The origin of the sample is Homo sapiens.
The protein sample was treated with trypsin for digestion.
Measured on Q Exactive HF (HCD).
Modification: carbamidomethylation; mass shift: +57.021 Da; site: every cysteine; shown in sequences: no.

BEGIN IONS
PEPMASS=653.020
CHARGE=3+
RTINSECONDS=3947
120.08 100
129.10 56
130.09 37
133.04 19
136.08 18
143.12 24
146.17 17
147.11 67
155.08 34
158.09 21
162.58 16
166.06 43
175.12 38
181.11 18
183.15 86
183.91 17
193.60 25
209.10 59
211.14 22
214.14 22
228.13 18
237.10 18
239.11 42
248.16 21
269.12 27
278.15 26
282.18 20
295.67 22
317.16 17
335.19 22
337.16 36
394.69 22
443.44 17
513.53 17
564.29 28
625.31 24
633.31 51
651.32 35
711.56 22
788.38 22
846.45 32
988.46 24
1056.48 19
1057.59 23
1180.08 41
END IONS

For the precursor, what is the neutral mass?
Computed: 1956.038 Da. Method: (m/z − 1.00728) × 3.

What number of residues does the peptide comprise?
Residues: 17.

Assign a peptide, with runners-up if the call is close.
AHQNLSHIPLAQQQLMK
Conf.: high
Also possible: n/a

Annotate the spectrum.
147.11 -> y1 | 278.15 -> y2 | 846.45 -> y7 | 209.10 -> b2 | 337.16 -> b3 | 564.29 -> b5 | 651.32 -> b6 | 788.38 -> b7 | 394.69 -> b7++ | 129.10 -> y1-H2O | 130.09 -> y1-NH3 | 633.31 -> b6-H2O | 317.16 -> b6-H2O++ | 181.11 -> a2 | 282.18 -> internal-PLA